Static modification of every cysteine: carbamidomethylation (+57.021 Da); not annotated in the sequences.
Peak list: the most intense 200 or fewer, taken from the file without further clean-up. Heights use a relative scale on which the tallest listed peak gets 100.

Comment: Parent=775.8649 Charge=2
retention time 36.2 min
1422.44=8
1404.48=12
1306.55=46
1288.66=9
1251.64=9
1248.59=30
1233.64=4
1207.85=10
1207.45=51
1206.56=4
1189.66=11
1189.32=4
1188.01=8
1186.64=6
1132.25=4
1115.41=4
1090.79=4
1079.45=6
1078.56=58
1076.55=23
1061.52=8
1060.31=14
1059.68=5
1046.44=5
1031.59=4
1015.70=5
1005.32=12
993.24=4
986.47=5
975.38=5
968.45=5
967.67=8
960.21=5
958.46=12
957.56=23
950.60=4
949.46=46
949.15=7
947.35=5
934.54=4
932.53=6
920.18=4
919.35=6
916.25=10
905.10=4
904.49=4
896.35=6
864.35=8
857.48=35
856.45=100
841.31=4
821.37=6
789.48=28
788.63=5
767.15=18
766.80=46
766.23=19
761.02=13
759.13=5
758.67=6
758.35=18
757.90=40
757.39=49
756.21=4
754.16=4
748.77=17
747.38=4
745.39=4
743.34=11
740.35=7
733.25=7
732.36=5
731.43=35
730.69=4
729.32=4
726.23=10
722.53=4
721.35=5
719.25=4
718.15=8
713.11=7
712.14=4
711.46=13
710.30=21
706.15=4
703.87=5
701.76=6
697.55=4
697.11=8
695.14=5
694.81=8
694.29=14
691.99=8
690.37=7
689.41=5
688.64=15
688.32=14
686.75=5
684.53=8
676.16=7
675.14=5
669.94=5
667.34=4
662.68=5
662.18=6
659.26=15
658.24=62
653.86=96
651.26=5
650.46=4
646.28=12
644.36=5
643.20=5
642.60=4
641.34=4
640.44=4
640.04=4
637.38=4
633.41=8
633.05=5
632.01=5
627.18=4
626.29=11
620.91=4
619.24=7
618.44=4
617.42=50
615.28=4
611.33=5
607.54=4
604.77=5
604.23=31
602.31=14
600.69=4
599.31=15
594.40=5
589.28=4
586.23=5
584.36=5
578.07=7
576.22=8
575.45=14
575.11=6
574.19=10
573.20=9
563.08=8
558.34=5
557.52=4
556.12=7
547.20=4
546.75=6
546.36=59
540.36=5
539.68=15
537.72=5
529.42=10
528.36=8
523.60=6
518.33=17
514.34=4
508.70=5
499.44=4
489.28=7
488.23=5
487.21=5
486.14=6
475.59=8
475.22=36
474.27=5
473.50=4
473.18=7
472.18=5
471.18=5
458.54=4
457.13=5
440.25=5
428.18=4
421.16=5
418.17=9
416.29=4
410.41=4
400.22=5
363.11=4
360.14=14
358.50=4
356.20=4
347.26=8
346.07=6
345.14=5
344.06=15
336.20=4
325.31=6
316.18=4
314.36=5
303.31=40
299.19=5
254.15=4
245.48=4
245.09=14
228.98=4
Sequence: MIVEECTAAAGDRK, high, 99%
Chemical formula: C62H107N19O23S2 | Theoretical neutral mass: 1549.7229 Da | Error: -4.9 ppm | Stretches of unproven order: M1-I2, R13-K14
What each peak is: 653.86 = y12++, 546.36 = y5, 1078.56 = y10, 1207.45 = y11, 617.42 = y6, 766.80 = parent-H2O++, 1306.55 = y12, 949.46 = y9, 303.31 = y2, 475.22 = y4 or y9++, 604.23 = y11++, 1248.59 = b12, 789.48 = y8, 1076.55 = b10, 599.31 = y6-H2O, 602.31 = b5, 245.09 = b2, 688.32 = y7, 529.42 = y5-NH3, 418.17 = y3, 1288.66 = y12-H2O, 528.36 = y5-H2O, 1079.45 = y10 isotope, 932.53 = y9-NH3, 584.36 = b5-H2O, 950.60 = y9 isotope, 618.44 = y6 isotope, 934.54 = b8

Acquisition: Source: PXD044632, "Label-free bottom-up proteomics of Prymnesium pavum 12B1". Source species: Prymnesium parvum. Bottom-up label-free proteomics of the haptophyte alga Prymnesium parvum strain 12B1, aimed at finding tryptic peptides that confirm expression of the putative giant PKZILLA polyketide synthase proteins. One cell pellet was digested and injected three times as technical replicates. Sample details: strain: 12B1; material: lyophilized cell pellet; extract: tryptic peptides (urea/SDS lysate). Digestion: trypsin. Acquisition details: instrument Orbitrap Fusion, fragmentation CID. Fragments were measured at unit resolution, so match them within 0.5 m/z.